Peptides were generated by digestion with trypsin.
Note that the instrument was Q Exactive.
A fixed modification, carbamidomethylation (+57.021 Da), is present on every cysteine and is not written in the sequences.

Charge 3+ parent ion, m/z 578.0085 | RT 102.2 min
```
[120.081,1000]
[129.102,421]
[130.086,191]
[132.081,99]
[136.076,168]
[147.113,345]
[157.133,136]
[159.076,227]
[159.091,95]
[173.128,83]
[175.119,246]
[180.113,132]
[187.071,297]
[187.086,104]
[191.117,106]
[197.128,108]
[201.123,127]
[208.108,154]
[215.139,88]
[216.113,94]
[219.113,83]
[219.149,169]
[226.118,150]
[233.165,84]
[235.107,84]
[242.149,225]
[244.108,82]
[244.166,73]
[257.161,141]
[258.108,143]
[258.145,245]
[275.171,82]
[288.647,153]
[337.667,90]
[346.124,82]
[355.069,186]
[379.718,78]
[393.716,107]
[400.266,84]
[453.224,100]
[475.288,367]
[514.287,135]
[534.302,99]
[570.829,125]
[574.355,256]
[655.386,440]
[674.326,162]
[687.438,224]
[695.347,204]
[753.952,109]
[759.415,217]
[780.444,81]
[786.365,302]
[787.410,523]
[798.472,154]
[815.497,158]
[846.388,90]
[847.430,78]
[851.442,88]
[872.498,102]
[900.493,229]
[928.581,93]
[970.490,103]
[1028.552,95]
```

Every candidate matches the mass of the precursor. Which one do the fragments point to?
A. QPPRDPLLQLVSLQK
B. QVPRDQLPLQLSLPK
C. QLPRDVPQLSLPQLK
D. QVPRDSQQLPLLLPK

Candidate A, QPPRDPLLQLVSLQK. In terms of matched b and y ions, the counts are 9 for A, 2 for B, 2 for C and 2 for D.

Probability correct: 0.99
Assignments: 787.410 = b(7)-NH3, 129.102 = y(1)-H2O, 475.288 = y(4), 147.113 = y(1), 574.355 = y(5), 258.145 = y(2)-NH3, 900.493 = b(8)-NH3, 687.438 = y(6), 130.086 = y(1)-NH3, 674.326 = b(6)-NH3, 815.497 = y(7), 798.472 = y(7)-NH3, 208.108 = b(2)-H2O, 288.647 = b(5)-H2O^2, 226.118 = b(2), 257.161 = y(2)-H2O, 514.287 = b(9)-H2O^2, 570.829 = b(10)-H2O^2, 753.952 = y(13)^2, 393.716 = b(7)-H2O^2, 1028.552 = b(9)-NH3, 928.581 = y(8), 337.667 = b(6)-NH3^2, 275.171 = y(2)